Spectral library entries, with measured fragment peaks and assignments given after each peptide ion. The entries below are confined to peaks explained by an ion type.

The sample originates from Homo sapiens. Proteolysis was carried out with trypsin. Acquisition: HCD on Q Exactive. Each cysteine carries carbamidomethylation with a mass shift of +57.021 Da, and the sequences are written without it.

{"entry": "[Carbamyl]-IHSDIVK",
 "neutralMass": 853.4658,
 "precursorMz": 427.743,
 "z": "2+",
 "productMz": [246.181,294.157,316.151,322.116,340.127,340.690,349.696,359.267,453.210,478.204,496.216,561.325,581.306,609.302,698.392],
 "height": [296,286,349,169,568,152,604,134,999,132,774,554,141,214,230],
 "assignment": ["y2","b2","SDI internal","HSD-H2O internal","HSD internal","y6-H2O++","y6++","y3","HSDI internal","b4-H2O","b4","y5","a5","b5","y6"]}
Estimated probability: 0.90